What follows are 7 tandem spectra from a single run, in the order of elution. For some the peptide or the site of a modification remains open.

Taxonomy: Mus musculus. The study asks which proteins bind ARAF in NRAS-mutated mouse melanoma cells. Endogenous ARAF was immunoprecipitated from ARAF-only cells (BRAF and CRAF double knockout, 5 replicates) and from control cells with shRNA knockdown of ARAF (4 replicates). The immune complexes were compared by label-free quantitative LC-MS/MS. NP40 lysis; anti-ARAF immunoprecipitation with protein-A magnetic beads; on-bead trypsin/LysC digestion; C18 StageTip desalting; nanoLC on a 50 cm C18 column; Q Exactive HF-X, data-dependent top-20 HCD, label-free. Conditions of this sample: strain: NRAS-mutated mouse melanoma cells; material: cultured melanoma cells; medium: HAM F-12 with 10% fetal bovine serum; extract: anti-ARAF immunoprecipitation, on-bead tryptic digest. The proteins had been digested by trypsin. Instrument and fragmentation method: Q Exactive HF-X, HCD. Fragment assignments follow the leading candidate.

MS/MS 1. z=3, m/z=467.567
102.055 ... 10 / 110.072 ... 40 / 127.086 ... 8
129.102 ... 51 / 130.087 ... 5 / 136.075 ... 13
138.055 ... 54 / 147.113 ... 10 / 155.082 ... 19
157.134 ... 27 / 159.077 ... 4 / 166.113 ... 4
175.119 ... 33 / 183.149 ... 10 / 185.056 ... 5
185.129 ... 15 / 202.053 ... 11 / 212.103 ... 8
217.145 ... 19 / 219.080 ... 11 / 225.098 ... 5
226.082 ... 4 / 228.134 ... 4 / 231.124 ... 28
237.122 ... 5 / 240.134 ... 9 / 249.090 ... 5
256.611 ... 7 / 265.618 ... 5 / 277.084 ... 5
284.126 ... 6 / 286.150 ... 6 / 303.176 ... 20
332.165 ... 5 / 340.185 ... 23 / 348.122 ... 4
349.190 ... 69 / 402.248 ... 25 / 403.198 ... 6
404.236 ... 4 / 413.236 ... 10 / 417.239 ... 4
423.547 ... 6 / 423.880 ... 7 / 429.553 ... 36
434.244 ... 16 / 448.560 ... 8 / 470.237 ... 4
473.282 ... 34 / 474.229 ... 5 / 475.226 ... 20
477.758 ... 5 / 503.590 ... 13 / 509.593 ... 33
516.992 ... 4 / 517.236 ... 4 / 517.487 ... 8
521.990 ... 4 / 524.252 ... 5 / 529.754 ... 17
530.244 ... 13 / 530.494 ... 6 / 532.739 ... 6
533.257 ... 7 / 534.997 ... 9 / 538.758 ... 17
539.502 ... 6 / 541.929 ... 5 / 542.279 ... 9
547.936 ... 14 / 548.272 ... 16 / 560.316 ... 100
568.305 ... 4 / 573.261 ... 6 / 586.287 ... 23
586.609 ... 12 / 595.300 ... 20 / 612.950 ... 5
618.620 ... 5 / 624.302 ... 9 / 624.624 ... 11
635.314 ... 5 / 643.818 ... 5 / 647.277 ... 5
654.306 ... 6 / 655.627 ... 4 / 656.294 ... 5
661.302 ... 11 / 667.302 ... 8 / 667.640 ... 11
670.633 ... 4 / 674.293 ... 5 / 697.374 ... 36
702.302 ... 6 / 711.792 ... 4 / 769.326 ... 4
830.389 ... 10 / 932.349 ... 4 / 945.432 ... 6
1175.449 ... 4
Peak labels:
| m/z | ion |
|---|---|
| 175.119 | y1 +R |
| 166.113 | y2++ +R |
| 474.229 | y7++ |
| 538.758 | y8++ +E |
| 595.300 | y9++ +L |
| 643.818 | y10++ +P |
| 429.553 | y10+++ |
| 448.560 | y11+++ +G |
| 212.103 | b3 +GGP |
| 529.754 | y8-H2O++ |
| 530.244 | y8-NH3++ |
| 586.287 | y9-H2O++ |
| 635.314 | y10-NH3++ |
| 102.055 | imm E |
Candidate: GGPLEESERDRR, probable, 90%
Explained intensity: 16% | Precursor neutral mass: 1399.679 Da | Residues the ladder does not order: E6-D10
Likely co-fragmented peptide: IAM[Oxidation]ENDDGRTEEEKHSAVQR, 5+, precursor 467.02. Ions: b2 185.129, y2 303.176, b3 332.165, y3 402.248, y4 473.282, y5 560.316, y6 697.374

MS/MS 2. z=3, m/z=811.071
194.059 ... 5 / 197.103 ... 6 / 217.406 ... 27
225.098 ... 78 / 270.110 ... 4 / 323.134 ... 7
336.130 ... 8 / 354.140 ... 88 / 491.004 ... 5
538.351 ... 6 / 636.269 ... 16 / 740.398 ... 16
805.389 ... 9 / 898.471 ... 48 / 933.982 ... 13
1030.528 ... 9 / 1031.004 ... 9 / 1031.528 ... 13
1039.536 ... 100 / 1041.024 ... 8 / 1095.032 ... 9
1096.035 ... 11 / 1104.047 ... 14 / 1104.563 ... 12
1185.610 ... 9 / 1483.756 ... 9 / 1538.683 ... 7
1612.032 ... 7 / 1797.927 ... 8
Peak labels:
| m/z | ion |
|---|---|
| 740.398 | y7 |
| 1185.610 | y11 |
| 1483.756 | y14 +GIQ |
| 898.471 | y18++ |
| 933.982 | y19++ +A |
| 1039.536 | y21++ +PN |
| 1104.047 | y22++ +E |
| 225.098 | b2 +SH |
| 354.140 | b3 +E |
| 636.269 | b6 +PNA |
| 1030.528 | y21-H2O++ |
| 1031.004 | y21-NH3++ |
| 1095.032 | y22-H2O++ |
| 336.130 | b3-H2O |
| 197.103 | a2 |
| 805.389 | precursor-NH3+++ |
Candidate: SHEPNAPGSAGIQTSEKPREGPGK, probable, 90%
Explained intensity: 79% | Precursor neutral mass: 2430.191 Da | Residues the ladder does not order: S1-H2, P4-N5, P7-A10, G11-Q13, T14-K17, P18-K24

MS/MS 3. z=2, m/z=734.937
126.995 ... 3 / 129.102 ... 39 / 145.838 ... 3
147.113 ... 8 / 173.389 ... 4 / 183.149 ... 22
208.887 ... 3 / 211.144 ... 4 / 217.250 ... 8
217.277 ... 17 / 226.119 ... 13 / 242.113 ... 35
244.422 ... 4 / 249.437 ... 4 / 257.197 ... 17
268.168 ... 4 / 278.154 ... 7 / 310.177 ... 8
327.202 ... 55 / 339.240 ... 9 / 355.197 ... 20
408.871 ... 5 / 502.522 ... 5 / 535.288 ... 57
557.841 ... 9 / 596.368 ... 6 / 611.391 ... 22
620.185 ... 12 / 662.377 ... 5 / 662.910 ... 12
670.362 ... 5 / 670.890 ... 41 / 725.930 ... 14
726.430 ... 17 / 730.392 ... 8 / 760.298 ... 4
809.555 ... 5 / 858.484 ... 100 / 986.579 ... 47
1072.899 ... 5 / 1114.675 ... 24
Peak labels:
| m/z | ion |
|---|---|
| 147.113 | y1 +K |
| 278.154 | y2 +M |
| 662.377 | y5 +LRD |
| 858.484 | y7 +PV |
| 986.579 | y8 +K |
| 1114.675 | y9 +K |
| 557.841 | y9++ |
| 662.910 | y11++ +PI |
| 242.113 | b3 +SGP |
| 355.197 | b4 +I |
| 611.391 | b6 +KK |
| 596.368 | b11++ |
| 129.102 | y1-H2O |
| 327.202 | a4 |
| 725.930 | precursor-H2O++ |
| 726.430 | precursor-NH3++ |
| 183.149 | internal PI-CO |
| 211.144 | internal PI |
| 257.197 | internal KK |
| 268.168 | internal GPI |
| 339.240 | internal PIK |
Candidate: SGPIKKPVLRDMK, secure, 99%
Explained intensity: 69% | Precursor neutral mass: 1467.859 Da | Residues the ladder does not order: S1-G2, P7-V8, L9-D11

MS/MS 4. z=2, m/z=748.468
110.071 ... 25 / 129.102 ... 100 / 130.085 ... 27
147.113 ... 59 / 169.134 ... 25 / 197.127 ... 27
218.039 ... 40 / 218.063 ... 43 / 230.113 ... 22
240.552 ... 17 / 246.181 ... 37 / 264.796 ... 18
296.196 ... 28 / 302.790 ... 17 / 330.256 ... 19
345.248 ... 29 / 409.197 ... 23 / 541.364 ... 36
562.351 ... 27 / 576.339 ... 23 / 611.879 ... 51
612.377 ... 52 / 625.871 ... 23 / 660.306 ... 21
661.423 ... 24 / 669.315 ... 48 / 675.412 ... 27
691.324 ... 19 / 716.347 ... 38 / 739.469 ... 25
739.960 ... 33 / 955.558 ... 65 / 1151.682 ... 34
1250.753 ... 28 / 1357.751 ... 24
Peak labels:
| m/z | ion |
|---|---|
| 147.113 | y1 +K |
| 246.181 | y2 +V |
| 345.248 | y3 +V |
| 541.364 | y5 +PV |
| 230.113 | b3 +ASA |
| 612.377 | b6 +ILR |
| 955.558 | b9 +SQK |
| 1151.682 | b11 +PV |
| 576.339 | b11++ |
| 1250.753 | b12 +V |
| 625.871 | b12++ |
| 675.412 | b13++ +V |
| 129.102 | y1-H2O |
| 130.085 | y1-NH3 |
| 739.469 | precursor-H2O++ |
| 739.960 | precursor-NH3++ |
| 169.134 | internal PV-CO |
| 197.127 | internal PV |
| 296.196 | internal PVV |
Candidate: ASAILRSQKPVVVK, probable, 90%
Explained intensity: 61% | Precursor neutral mass: 1494.921 Da | Residues the ladder does not order: A1-A3, I4-R6, S7-K9, P10-V11

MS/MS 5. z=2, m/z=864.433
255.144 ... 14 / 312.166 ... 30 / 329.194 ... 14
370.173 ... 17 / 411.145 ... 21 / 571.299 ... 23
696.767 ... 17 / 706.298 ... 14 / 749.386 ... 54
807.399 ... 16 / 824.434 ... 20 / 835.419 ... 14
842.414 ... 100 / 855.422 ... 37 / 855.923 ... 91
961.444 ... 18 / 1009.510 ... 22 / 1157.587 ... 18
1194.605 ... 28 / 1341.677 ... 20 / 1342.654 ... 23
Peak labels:
| m/z | ion |
|---|---|
| 329.194 | y3 +GPR |
| 571.299 | y6 +GGQ |
| 824.434 | y9 +GPV |
| 1009.510 | y12 +GGA |
| 1194.605 | y14 +GQ |
| 1341.677 | y15 +F |
| 749.386 | y16++ +R |
| 961.444 | b10 |
| 1157.587 | b12 +PV |
| 255.144 | y2-NH3 |
| 312.166 | y3-NH3 |
| 807.399 | y9-NH3 |
| 370.173 | b3-NH3 |
| 855.422 | precursor-H2O++ |
| 855.923 | precursor-NH3++ |
Candidate: TERFGQGGAGPVGGQGPR, probable, 90%
Explained intensity: 69% | Precursor neutral mass: 1726.851 Da | Residues the ladder does not order: T1-E2, G5-Q6, G7-A9, P11-V12, G13-Q15, G16-R18

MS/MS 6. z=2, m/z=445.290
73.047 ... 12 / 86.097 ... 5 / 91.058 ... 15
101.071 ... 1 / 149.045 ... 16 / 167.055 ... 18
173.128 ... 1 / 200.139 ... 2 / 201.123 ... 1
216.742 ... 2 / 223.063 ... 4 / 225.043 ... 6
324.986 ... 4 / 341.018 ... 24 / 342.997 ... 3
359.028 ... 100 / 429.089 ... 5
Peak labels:
| m/z | ion |
|---|---|
| 201.123 | b2 +LS |
| 173.128 | a2 |
| 86.097 | imm L/I |
Candidate: LSLSTKLK, uncertain, 60%
Precursor neutral mass: 888.565 Da

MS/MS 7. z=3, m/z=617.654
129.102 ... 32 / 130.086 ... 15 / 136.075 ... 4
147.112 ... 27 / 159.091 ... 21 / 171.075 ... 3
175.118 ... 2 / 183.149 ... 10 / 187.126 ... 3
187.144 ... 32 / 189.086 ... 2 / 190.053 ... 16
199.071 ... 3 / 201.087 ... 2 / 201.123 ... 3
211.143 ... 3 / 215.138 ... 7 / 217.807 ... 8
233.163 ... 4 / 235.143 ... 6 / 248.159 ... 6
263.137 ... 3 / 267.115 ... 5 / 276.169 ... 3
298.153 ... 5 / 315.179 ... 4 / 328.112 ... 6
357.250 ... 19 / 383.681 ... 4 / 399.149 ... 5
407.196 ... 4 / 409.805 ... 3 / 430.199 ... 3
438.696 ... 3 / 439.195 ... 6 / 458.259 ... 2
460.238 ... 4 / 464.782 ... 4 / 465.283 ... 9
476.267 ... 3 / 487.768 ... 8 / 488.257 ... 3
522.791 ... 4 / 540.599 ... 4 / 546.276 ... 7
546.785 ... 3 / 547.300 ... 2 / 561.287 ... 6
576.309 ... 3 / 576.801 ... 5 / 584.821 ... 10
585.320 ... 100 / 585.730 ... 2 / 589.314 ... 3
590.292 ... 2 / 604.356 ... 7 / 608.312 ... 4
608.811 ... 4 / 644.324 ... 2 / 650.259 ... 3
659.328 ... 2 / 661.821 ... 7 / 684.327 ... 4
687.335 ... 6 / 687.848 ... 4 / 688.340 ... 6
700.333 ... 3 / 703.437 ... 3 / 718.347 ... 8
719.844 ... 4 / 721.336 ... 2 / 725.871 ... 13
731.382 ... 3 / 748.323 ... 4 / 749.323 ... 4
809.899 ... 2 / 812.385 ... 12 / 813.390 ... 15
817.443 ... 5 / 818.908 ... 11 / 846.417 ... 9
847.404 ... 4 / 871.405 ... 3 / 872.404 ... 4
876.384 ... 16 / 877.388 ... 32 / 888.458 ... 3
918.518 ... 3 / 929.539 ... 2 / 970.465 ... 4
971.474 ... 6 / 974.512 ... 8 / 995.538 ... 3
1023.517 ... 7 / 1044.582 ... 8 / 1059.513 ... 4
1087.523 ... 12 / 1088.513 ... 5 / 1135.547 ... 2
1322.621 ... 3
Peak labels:
| m/z | ion |
|---|---|
| 147.112 | y1 +K |
| 248.159 | y2 +T |
| 476.267 | y4 +EV |
| 604.356 | y5 +K |
| 703.437 | y6 +V |
| 918.518 | y8 +TN |
| 546.785 | y10++ +SS |
| 1322.621 | y12 +DD |
| 661.821 | y12++ |
| 725.871 | y13++ +K |
| 818.908 | y14++ +W |
| 546.276 | y14+++ |
| 215.138 | b2 +TL |
| 644.324 | b5 +WKD |
| 688.340 | b12++ |
| 129.102 | y1-H2O |
| 130.086 | y1-NH3 |
| 458.259 | y4-H2O |
| 809.899 | y14-H2O++ |
| 187.144 | a2 |
| 159.091 | imm W |
Candidate: TLWKDDSSTNVKEVTK, secure, 99%
Explained intensity: 28% | Precursor neutral mass: 1849.940 Da | Residues the ladder does not order: T1-L2, T9-N10, E13-V14
Likely co-fragmented peptide: IFKDLGTPSEK, 2+, precursor 617.84. Ions: y4 460.238, y5 561.287, y8 846.417, y9 974.512